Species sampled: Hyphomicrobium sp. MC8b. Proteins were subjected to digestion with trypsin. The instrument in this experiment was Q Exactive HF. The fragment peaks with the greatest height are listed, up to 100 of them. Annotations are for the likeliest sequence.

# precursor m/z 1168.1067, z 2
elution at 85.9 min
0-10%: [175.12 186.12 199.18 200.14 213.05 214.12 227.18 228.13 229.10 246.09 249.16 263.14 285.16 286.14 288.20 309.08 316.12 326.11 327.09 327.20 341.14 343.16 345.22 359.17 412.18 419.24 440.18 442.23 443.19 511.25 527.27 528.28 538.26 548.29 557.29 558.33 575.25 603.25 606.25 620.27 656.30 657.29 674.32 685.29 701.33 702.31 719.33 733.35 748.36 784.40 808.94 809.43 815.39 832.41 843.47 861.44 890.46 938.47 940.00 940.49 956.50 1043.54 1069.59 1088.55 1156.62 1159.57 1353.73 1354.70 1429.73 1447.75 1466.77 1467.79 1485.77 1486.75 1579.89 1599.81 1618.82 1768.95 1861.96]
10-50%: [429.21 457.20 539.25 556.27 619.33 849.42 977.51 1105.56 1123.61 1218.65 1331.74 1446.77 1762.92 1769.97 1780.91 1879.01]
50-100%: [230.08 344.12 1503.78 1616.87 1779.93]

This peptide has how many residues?
A total of 20 residues.

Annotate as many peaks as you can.
175.12 (y1 +R) | 288.20 (y2 +L) | 419.24 (y3 +M) | 548.29 (y4 +E) | 619.33 (y5 +A) | 748.36 (y6 +E) | 849.42 (y7 +T) | 977.51 (y8 +K) | 1105.56 (y9 +Q) | 1218.65 (y10 +I) | 1331.74 (y11 +L) | 1446.77 (y12 +D) | 1503.78 (y13 +G) | 1616.87 (y14 +I) | 808.94 (y14(2+)) | 1779.93 (y15 +Y) | 890.46 (y15(2+)) | 1879.01 (y16 +V) | 940.00 (y16(2+)) | 230.08 (b2 +ND) | 344.12 (b3 +N) | 457.20 (b4 +I) | 556.27 (b5 +V) | 719.33 (b6 +Y) | 832.41 (b7 +I) | 1088.55 (y9-17) | 1429.73 (y12-17) | 1485.77 (y13-18) | 1486.75 (y13-17) | 1762.92 (y15-17) | 1861.96 (y16-17) | 213.05 (b2-17) | 326.11 (b3-18) | 327.09 (b3-17) | 440.18 (b4-17) | 538.26 (b5-18) | 539.25 (b5-17) | 701.33 (b6-18) | 702.31 (b6-17) | 815.39 (b7-17) | 316.12 (a3) | 429.21 (a4) | 528.28 (a5) | 1159.57 (p-17(2+)) | 199.18 (int LI-28) | 200.14 (int NI-28) | 227.18 (int LI) | 228.13 (int NI) | 263.14 (int VY) | 286.14 (int IGD) | 327.20 (int NIV) | 343.16 (int DNI)

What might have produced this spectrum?
NDNIVYIGDLIQKTEAEMLR
Assignment confidence: firm, 99%

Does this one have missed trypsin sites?
The enzyme failed to cut after K13, giving a count of 1.

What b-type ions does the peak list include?
b2, b3, b4, b5, b6 and b7.

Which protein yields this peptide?
DNA-directed RNA polymerase subunit alpha (rpoA, A0A1I7NCP4, Hyphomicrobium facile), residues 275 to 294; the same sequence is also encoded elsewhere (other genes: 1).

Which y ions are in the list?
y1, y2, y3, y4, y5, y6, y7, y8, y9, y10, y11, y12, y13, y14, y15 and y16.